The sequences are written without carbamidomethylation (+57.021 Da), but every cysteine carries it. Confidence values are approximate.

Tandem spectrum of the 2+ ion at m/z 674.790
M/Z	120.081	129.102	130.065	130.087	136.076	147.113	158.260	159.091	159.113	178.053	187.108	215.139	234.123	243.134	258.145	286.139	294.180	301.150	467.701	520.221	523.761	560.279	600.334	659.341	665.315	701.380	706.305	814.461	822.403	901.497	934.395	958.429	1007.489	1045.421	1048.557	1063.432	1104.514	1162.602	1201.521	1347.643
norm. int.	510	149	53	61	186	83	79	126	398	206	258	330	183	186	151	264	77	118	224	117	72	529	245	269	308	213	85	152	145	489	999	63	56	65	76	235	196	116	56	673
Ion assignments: y1-H2O 129.102 | y1-NH3 130.087 | y1 147.113 | immonium W 159.091 | a3 258.145 | b3 286.139 | y7²⁺ 467.701 | y4 520.221 | y5 706.305 | y7 934.395 | y8-H2O 1045.421 | y8 1063.432
Best match: DGIEPMWEDEK, 0.99
Explained intensity: 29%
Bond coverage: 5 of 10
Neutral mass: 1347.565 Da
Stretches of unproven order: D1-I3, P5-M6, E8-E10

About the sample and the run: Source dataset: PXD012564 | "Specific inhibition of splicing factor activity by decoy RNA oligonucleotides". Sample species: Homo sapiens. On-bead trypsin digestion of oligonucleotide pull-downs (DTT reduction, iodoacetamide alkylation in urea), C18 stage-tip desalting; nano-UPLC (Easy-nLC1000) with a 240-min gradient on a Q Exactive Plus, HCD; MaxQuant/Perseus label-free analysis. Experimental condition: strain: HEK293; material: nuclear extract; extract: biotinylated RNA oligonucleotide pull-down. The enzyme used for digestion was trypsin. Charge deconvolution was applied to those fragments whose charge was readable.